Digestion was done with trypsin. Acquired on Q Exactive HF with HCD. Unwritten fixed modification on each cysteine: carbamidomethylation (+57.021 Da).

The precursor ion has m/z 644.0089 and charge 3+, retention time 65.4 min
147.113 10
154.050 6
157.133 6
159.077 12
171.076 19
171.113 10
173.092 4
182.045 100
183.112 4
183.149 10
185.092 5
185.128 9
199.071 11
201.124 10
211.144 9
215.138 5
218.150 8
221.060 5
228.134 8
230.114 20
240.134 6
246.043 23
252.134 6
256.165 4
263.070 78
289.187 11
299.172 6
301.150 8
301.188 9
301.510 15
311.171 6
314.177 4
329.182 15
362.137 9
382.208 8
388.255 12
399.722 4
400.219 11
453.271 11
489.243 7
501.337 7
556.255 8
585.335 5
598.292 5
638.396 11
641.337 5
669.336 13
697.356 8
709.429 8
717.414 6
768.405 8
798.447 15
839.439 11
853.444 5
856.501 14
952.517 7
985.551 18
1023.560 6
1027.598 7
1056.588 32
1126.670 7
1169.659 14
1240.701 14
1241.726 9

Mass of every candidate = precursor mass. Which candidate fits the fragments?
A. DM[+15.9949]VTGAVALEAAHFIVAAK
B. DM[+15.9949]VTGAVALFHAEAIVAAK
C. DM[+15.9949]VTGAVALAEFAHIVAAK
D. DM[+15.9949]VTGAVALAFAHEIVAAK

C; DM[+15.9949]VTGAVALAEFAHIVAAK.

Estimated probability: 99%
Peak assignments: y1 (147.113), b2-CH4SO (199.071), y2-NH3 (201.124), y2 (218.150), int GAV (228.134), int TGA (230.114), int ALA (256.165), b2 (263.070), y3 (289.187), int GAVA (299.172), int VTGA (329.182), b3 (362.137), y4 (388.255), y5 (501.337), y11++ (585.335), y6 (638.396), y7 (709.429), y8 (856.501), y9 (985.551), y10 (1056.588), y11 (1169.659), y12 (1240.701)